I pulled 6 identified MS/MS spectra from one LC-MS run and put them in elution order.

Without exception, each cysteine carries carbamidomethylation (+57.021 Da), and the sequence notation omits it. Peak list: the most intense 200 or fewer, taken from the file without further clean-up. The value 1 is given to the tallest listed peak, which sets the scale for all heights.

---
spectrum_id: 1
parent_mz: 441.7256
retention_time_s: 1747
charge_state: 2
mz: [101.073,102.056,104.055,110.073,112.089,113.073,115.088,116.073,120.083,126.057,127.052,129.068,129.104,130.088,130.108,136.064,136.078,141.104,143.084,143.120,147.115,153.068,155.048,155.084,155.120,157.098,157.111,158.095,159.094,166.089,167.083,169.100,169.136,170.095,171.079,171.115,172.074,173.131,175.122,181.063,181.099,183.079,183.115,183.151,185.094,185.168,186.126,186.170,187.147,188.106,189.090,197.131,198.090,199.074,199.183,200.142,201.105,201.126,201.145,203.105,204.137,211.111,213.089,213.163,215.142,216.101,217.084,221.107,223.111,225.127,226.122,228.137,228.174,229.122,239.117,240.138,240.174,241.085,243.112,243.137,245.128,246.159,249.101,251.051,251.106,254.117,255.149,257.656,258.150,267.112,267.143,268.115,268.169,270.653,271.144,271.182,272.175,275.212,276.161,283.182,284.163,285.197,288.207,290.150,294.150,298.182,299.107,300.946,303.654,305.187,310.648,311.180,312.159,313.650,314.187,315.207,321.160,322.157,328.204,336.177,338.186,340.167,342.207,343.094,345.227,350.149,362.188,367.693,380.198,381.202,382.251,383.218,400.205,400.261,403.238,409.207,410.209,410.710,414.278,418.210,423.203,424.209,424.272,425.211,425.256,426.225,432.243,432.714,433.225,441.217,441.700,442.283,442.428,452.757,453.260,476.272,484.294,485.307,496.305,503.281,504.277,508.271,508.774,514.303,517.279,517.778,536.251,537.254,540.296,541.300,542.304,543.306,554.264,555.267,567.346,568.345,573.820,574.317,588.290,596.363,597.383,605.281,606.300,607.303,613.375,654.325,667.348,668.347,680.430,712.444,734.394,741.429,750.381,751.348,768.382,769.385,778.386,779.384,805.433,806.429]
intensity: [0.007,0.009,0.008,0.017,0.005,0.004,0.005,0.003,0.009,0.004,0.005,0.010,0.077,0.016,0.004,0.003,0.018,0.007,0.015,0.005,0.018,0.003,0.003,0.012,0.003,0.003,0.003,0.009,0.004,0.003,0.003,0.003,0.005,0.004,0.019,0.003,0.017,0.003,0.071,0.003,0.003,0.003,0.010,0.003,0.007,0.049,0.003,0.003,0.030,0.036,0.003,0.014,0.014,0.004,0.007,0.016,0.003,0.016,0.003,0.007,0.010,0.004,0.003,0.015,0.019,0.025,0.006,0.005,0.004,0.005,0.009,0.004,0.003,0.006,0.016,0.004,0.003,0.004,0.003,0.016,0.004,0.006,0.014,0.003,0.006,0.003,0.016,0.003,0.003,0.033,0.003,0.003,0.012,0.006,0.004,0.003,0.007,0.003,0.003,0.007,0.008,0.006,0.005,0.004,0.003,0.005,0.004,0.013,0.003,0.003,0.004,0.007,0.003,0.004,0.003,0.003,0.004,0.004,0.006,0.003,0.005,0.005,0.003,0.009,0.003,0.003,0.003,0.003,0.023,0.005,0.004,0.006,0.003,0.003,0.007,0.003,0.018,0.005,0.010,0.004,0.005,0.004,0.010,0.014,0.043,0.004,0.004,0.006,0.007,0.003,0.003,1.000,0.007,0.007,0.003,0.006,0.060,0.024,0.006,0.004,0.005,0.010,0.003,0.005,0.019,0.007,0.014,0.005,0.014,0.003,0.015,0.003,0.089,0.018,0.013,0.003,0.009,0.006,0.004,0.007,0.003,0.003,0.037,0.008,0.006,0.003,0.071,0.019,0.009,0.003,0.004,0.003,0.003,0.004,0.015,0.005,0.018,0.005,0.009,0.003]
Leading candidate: NTIESYR, near certain
Molecular formula: C37H59N11O14
Observed mass: 881.437 Da
Peaks accounted for: 175.122 -> y1+ | 338.186 -> y2+ | 425.211 -> y3+ | 554.264 -> y4+ | 667.348 -> y5+ | 768.382 -> y6+ | 216.101 -> b2+ | 157.111 -> y1-H2O+ | 158.095 -> y1-NH3+ | 321.160 -> y2-NH3+ | 536.251 -> y4-H2O+ | 750.381 -> y6-H2O+ | 198.090 -> b2-H2O+ | 199.074 -> b2-NH3+ | 311.180 -> b3-H2O+ | 312.159 -> b3-NH3+ | 188.106 -> a2+ | 432.714 -> prec-H2O++ | 102.056 -> immonium E | 112.089 -> immonium R-NH3 | 136.078 -> immonium Y | 537.254 -> y4-H2O+ isotope | 555.267 -> y4+ isotope | 668.347 -> y5+ isotope | 769.385 -> y6+ isotope
Probably co-isolated: TTIAIAHR (2+, m/z 441.77): 203.105 -> b2+ | 383.218 -> y3+ | 496.305 -> y4+ | 567.346 -> y5+ | 680.430 -> y6+

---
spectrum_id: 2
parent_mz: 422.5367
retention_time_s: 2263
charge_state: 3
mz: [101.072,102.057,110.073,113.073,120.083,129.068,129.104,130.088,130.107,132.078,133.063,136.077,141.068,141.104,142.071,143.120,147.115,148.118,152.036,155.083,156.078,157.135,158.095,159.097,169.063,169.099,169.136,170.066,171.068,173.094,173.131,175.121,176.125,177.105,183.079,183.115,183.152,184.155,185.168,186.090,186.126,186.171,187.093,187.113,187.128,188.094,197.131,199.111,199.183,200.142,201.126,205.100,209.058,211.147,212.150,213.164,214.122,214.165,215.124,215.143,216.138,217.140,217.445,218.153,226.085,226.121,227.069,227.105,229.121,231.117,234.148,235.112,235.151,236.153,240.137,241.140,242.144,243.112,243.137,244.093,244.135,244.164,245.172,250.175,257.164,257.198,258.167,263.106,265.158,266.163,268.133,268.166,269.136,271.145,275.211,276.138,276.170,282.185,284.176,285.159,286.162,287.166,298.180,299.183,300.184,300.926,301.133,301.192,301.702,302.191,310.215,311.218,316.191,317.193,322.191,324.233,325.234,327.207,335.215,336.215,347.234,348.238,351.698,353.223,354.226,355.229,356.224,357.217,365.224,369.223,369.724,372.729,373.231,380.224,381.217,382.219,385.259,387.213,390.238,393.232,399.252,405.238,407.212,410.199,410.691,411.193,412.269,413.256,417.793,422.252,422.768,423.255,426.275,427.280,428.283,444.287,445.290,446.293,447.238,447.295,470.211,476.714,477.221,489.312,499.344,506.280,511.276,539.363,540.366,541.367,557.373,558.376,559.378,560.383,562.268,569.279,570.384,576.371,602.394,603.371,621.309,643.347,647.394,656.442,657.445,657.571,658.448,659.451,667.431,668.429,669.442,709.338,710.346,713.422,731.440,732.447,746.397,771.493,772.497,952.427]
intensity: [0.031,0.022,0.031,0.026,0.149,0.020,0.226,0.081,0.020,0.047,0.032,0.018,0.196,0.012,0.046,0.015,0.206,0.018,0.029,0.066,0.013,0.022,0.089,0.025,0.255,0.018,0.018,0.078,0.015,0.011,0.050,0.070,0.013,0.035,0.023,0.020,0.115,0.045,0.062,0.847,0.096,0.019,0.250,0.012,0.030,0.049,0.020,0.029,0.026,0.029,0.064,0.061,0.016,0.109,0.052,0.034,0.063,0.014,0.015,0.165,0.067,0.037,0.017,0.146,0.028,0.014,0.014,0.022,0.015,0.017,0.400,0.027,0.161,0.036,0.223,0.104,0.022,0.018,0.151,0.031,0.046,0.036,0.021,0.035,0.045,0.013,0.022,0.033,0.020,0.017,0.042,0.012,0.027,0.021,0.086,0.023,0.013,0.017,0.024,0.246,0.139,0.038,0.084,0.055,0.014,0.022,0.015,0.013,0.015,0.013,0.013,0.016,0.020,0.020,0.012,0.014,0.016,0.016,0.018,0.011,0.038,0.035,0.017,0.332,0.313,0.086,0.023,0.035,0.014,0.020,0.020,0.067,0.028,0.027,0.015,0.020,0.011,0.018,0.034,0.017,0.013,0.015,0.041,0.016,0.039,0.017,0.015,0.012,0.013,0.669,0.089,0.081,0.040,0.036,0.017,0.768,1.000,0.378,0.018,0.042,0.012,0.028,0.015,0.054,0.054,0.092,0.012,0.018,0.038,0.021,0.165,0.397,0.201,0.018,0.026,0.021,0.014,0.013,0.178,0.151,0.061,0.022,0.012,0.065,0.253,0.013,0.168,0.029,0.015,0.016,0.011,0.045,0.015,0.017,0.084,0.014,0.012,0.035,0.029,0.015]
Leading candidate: EALDQFDYHK, very likely
Molecular formula: C57H80N14O19
Observed mass: 1264.588 Da
Peaks accounted for: 147.115 -> y1+ | 284.176 -> y2+ | 447.238 -> y3+ | 562.268 -> y4+ | 709.338 -> y5+ | 952.427 -> y7+ | 476.714 -> y7++ | 129.104 -> y1-H2O+ | 130.088 -> y1-NH3+ | 266.163 -> y2-H2O+ | 410.199 -> y6-H2O++ | 410.691 -> y6-NH3++ | 183.079 -> b2-H2O+ | 102.057 -> a1+ | 173.094 -> a2+ | 101.072 -> immonium Q | 110.073 -> immonium H | 120.083 -> immonium F | 136.077 -> immonium Y | 130.107 -> y1-H2O+ isotope | 148.118 -> y1+ isotope | 411.193 -> y6-NH3++ isotope | 477.221 -> y7++ isotope | 710.346 -> y5+ isotope

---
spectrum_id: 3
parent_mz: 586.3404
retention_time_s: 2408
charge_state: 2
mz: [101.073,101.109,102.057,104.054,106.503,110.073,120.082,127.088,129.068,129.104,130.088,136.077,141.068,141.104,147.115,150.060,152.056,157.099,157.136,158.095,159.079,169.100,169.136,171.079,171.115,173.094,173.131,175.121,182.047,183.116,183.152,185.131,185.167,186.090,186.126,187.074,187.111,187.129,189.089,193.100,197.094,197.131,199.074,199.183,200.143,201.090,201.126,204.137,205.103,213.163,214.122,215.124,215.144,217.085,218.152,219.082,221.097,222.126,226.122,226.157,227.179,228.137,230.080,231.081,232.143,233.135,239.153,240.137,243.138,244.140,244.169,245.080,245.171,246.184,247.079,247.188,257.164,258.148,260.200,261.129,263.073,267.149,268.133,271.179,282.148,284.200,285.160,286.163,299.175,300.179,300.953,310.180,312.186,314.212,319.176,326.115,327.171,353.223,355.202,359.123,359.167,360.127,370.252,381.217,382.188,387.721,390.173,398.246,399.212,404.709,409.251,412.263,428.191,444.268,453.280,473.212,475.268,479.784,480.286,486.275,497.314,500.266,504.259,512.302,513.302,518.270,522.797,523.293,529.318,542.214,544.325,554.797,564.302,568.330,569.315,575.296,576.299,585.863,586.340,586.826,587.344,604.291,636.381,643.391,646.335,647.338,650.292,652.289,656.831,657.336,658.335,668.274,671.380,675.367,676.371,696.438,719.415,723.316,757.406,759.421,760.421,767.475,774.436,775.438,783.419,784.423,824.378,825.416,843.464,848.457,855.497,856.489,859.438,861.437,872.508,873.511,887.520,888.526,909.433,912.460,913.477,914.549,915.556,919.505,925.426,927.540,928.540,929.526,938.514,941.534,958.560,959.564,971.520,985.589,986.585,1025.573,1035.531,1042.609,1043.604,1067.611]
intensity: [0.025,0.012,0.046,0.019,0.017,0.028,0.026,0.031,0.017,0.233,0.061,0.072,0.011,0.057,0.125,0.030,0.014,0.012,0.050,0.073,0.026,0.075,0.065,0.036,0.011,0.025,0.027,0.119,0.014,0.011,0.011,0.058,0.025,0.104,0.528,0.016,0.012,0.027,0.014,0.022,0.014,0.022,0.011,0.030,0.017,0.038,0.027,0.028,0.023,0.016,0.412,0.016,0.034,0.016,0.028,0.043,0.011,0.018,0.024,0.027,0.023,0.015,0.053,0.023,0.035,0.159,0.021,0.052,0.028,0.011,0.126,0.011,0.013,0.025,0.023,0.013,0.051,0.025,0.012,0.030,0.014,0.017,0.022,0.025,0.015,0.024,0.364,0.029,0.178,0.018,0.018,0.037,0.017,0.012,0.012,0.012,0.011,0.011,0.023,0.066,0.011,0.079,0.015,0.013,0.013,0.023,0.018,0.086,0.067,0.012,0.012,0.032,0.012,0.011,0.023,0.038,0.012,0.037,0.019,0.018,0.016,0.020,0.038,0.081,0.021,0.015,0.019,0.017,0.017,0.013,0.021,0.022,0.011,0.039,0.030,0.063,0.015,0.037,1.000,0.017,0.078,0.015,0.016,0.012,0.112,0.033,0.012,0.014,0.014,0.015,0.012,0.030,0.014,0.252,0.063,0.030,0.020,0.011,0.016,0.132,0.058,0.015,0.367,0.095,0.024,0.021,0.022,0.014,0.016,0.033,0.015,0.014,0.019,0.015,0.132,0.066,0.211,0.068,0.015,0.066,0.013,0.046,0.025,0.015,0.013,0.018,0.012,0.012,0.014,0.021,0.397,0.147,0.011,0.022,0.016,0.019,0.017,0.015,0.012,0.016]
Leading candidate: NVAIVYISHR, near certain
Molecular formula: C53H86N16O14
Observed mass: 1170.666 Da
Peaks accounted for: 175.121 -> y1+ | 312.186 -> y2+ | 399.212 -> y3+ | 512.302 -> y4+ | 675.367 -> y5+ | 774.436 -> y6+ | 387.721 -> y6++ | 887.520 -> y7+ | 444.268 -> y7++ | 958.560 -> y8+ | 479.784 -> y8++ | 529.318 -> y9++ | 214.122 -> b2+ | 285.160 -> b3+ | 398.246 -> b4+ | 497.314 -> b5+ | 158.095 -> y1-NH3+ | 382.188 -> y3-NH3+ | 757.406 -> y6-NH3+ | 941.534 -> y8-NH3+ | 197.094 -> b2-NH3+ | 267.149 -> b3-H2O+ | 268.133 -> b3-NH3+ | 381.217 -> b4-NH3+ | 186.126 -> a2+ | 257.164 -> a3+ | 370.252 -> a4+ | 586.340 -> prec++ | 157.136 -> AI-CO internal | 171.115 -> VA internal | 173.131 -> IS-CO internal | 183.116 -> IS-H2O internal | 185.131 -> AI internal | 185.167 -> IV-CO internal | 201.126 -> IS internal | 213.163 -> IV internal | 284.200 -> VAI internal | 110.073 -> immonium H | 136.077 -> immonium Y | 187.129 -> a2+ isotope | 215.124 -> b2+ isotope | 286.163 -> b3+ isotope | 480.286 -> y8++ isotope | 513.302 -> y4+ isotope | 676.371 -> y5+ isotope | 775.438 -> y6+ isotope | 888.526 -> y7+ isotope | 959.564 -> y8+ isotope
Probably co-isolated: NAIILAAGQGSR (2+, m/z 585.84): 186.090 -> b2+ | 299.175 -> b3+ | 319.176 -> y3+ | 412.263 -> b4+ | 504.259 -> y5+ | 575.296 -> y6+ | 646.335 -> y7+ | 759.421 -> y8+ | 872.508 -> y9+ | 985.589 -> y10+

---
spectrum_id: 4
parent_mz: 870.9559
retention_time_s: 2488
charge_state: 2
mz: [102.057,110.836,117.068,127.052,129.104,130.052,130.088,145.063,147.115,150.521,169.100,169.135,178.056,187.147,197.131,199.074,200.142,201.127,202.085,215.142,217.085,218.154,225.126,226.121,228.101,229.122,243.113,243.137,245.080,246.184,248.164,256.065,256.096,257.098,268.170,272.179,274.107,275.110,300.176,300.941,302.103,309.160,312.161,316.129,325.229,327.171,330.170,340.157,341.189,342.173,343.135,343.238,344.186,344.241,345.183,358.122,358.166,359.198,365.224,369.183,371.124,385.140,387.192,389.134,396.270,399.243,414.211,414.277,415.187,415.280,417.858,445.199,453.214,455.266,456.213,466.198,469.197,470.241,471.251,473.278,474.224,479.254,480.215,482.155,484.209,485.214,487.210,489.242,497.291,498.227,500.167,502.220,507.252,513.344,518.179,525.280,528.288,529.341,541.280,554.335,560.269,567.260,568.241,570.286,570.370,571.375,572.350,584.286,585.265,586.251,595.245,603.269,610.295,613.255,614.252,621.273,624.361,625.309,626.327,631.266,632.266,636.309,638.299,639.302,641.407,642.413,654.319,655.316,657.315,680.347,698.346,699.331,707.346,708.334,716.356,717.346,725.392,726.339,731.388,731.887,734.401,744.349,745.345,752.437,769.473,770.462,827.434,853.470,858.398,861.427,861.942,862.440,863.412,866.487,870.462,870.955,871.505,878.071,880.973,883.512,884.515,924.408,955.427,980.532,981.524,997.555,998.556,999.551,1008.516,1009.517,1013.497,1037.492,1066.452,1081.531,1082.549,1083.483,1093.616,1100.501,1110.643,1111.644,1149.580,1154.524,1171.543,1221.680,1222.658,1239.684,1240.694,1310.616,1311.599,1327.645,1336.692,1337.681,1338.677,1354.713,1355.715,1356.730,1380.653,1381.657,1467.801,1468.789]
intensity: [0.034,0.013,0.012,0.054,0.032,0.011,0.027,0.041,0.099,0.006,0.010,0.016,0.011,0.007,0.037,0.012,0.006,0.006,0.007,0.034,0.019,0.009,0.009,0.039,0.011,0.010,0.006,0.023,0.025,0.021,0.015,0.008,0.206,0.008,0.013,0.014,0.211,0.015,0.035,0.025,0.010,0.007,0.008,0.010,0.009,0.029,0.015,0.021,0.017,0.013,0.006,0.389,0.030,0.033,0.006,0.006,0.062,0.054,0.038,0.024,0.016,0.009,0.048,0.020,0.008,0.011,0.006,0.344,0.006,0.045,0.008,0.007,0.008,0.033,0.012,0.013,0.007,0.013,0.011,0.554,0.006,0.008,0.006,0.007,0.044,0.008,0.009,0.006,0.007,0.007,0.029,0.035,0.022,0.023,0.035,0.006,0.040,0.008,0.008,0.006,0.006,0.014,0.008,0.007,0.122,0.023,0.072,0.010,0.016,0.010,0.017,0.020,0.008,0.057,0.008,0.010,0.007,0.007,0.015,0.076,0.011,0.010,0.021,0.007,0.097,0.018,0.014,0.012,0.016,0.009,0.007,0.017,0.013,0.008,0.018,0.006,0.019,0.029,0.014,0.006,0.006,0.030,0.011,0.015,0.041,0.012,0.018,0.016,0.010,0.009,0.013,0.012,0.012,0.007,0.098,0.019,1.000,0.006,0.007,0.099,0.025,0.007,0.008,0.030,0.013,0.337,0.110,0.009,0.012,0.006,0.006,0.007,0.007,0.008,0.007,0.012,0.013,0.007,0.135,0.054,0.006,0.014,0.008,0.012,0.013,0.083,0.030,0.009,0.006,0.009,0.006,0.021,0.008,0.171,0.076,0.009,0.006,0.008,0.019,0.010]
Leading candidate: GSEIDEINNQAGVAPVK, near certain
Molecular formula: C73H121N21O28
Observed mass: 1739.897 Da
Peaks accounted for: 147.115 -> y1+ | 246.184 -> y2+ | 343.238 -> y3+ | 414.277 -> y4+ | 513.344 -> y5+ | 570.370 -> y6+ | 641.407 -> y7+ | 769.473 -> y8+ | 883.512 -> y9+ | 997.555 -> y10+ | 1110.643 -> y11+ | 1239.684 -> y12+ | 1354.713 -> y13+ | 1467.801 -> y14+ | 734.401 -> y14++ | 145.063 -> b2+ | 274.107 -> b3+ | 387.192 -> b4+ | 502.220 -> b5+ | 631.266 -> b6+ | 744.349 -> b7+ | 858.398 -> b8+ | 1100.501 -> b10+ | 1171.543 -> b11+ | 129.104 -> y1-H2O+ | 130.088 -> y1-NH3+ | 325.229 -> y3-H2O+ | 752.437 -> y8-NH3+ | 866.487 -> y9-NH3+ | 980.532 -> y10-NH3+ | 1093.616 -> y11-NH3+ | 1221.680 -> y12-H2O+ | 1222.658 -> y12-NH3+ | 1336.692 -> y13-H2O+ | 1337.681 -> y13-NH3+ | 725.392 -> y14-H2O++ | 127.052 -> b2-H2O+ | 256.096 -> b3-H2O+ | 369.183 -> b4-H2O+ | 484.209 -> b5-H2O+ | 613.255 -> b6-H2O+ | 726.339 -> b7-H2O+ | 1083.483 -> b10-NH3+ | 1380.653 -> b14-H2O+ | 117.068 -> a2+ | 359.198 -> a4+ | 474.224 -> a5+ | 603.269 -> a6+ | 716.356 -> a7+ | 861.942 -> prec-H2O++ | 870.955 -> prec++ | 169.100 -> AP internal | 169.135 -> PV-CO internal | 197.131 -> PV internal | 199.074 -> SE-H2O internal | 201.127 -> ID-CO internal | 215.142 -> EI-CO internal | 217.085 -> SE internal | 225.126 -> EI-H2O internal | 229.122 -> ID internal | 243.113 -> NQ internal | 243.137 -> EI internal | 245.080 -> DE internal | 268.170 -> VAP internal | 312.161 -> SEI-H2O internal | 330.170 -> SEI internal | 340.157 -> EID-H2O internal | 358.166 -> EID internal | 445.199 -> SEID internal | 470.241 -> INNQ internal | 471.251 -> IDEI internal | 487.210 -> EIDE internal | 102.057 -> immonium E | 257.098 -> b3-H2O+ isotope | 275.110 -> b3+ isotope | 344.241 -> y3+ isotope | 415.280 -> y4+ isotope | 485.214 -> b5-H2O+ isotope | 571.375 -> y6+ isotope | 632.266 -> b6+ isotope | 642.413 -> y7+ isotope | 862.440 -> prec-H2O++ isotope | 884.515 -> y9+ isotope | 998.556 -> y10+ isotope | 999.551 -> y10+ 2nd isotope | 1111.644 -> y11+ isotope | 1240.694 -> y12+ isotope | 1338.677 -> y13-NH3+ isotope | 1355.715 -> y13+ isotope | 1356.730 -> y13+ 2nd isotope | 1381.657 -> b14-H2O+ isotope

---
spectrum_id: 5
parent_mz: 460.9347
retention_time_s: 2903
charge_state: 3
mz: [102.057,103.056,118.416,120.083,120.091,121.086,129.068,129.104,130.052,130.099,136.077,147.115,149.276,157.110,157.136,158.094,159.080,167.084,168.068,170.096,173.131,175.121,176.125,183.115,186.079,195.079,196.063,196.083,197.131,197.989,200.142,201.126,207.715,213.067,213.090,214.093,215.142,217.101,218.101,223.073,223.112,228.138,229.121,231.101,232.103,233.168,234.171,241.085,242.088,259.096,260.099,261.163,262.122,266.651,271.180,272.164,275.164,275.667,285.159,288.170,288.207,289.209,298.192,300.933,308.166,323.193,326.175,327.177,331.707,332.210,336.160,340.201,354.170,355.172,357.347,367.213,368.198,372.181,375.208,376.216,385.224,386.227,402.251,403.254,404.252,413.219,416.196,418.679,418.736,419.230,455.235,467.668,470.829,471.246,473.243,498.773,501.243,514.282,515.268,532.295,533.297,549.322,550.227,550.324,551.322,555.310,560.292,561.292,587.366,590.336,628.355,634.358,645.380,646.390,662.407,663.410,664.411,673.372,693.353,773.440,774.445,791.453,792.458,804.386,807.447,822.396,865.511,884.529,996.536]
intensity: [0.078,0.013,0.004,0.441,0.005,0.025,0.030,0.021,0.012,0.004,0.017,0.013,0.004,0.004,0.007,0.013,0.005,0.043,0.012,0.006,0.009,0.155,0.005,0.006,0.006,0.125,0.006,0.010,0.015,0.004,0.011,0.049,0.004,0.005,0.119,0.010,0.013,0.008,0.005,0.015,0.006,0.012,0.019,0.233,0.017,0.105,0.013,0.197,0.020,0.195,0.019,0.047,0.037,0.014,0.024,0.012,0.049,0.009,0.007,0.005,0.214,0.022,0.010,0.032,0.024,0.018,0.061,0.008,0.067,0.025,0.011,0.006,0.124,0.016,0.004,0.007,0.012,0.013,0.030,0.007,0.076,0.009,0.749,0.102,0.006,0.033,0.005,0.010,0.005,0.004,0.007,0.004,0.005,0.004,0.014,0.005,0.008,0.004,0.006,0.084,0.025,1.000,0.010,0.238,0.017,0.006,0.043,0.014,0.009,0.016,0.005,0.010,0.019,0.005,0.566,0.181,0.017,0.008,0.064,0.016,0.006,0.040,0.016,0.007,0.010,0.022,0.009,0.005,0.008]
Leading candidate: ISAIMFKPAFQK, very likely
Molecular formula: C66H105N15O15S
Observed mass: 1379.782 Da
Peaks accounted for: 147.115 -> y1+ | 590.336 -> y5+ | 865.511 -> y7+ | 996.536 -> y8+ | 498.773 -> y8++ | 634.358 -> y11++ | 201.126 -> b2+ | 272.164 -> b3+ | 791.453 -> b7+ | 129.104 -> y1-H2O+ | 183.115 -> b2-H2O+ | 773.440 -> b7-H2O+ | 173.131 -> a2+ | 120.083 -> immonium F | 121.086 -> immonium F isotope | 774.445 -> b7-H2O+ isotope | 792.458 -> b7+ isotope
Probably co-isolated: EELFNLR (2+, m/z 460.75): 175.121 -> y1+ | 259.096 -> b2+ | 288.207 -> y2+ | 372.181 -> b3+ | 402.251 -> y3+ | 549.322 -> y4+ | 662.407 -> y5+

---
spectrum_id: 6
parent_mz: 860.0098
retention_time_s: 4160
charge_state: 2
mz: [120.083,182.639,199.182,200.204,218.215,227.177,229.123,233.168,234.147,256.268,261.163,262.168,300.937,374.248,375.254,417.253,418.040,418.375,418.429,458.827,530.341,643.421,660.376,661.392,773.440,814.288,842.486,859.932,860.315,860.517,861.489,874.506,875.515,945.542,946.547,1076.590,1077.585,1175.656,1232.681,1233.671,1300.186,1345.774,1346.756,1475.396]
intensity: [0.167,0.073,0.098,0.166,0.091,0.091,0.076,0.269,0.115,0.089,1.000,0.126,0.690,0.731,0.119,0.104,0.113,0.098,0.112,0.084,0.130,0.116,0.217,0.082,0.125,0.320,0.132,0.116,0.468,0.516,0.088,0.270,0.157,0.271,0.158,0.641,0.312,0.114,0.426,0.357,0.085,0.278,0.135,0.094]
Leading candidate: LFLLGVMATLNQALSK, near certain
Molecular formula: C79H135N19O21S
Observed mass: 1718.005 Da
Peaks accounted for: 234.147 -> y2+ | 660.376 -> y6+ | 874.506 -> y8+ | 945.542 -> y9+ | 1076.590 -> y10+ | 1175.656 -> y11+ | 1232.681 -> y12+ | 1345.774 -> y13+ | 261.163 -> b2+ | 374.248 -> b3+ | 643.421 -> b6+ | 233.168 -> a2+ | 199.182 -> LL-CO internal | 227.177 -> LL internal | 120.083 -> immonium F | 262.168 -> b2+ isotope | 375.254 -> b3+ isotope | 875.515 -> y8+ isotope | 946.547 -> y9+ isotope | 1077.585 -> y10+ isotope

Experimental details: Sample details: material: bacterial cells; medium: meat simulation medium; time: exponential growth phase. Protein cleavage by trypsin. Fragmentation: HCD; instrument: Q Exactive HF-X.